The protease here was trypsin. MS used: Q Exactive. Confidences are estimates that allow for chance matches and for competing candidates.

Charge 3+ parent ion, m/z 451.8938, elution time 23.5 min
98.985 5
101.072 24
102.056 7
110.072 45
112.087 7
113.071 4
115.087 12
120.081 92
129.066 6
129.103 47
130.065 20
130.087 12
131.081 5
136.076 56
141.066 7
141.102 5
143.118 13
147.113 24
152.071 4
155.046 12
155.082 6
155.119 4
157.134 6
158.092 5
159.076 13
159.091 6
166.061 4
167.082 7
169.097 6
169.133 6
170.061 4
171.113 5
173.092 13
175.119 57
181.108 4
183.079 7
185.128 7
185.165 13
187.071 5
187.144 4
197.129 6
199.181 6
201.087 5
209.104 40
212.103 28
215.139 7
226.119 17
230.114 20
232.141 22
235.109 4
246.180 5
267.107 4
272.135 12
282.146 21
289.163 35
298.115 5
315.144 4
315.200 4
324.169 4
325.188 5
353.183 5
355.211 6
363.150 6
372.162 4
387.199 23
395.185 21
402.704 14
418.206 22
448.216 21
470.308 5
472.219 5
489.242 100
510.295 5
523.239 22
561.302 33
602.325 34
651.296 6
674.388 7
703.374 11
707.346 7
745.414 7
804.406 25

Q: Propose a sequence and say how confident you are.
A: AHWQQTIAENR (99%)

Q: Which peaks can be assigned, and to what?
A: 175.12 = y1, 289.16 = y2, 418.21 = y3, 489.24 = y4, 602.33 = y5, 703.37 = y6, 209.10 = b2, 395.19 = b3, 523.24 = b4, 651.30 = b5, 158.09 = y1-NH3, 272.14 = y2-NH3, 472.22 = y4-NH3, 181.11 = a2, 101.07 = immonium Q, 102.06 = immonium E, 110.07 = immonium H, 112.09 = immonium R-NH3, 159.09 = immonium W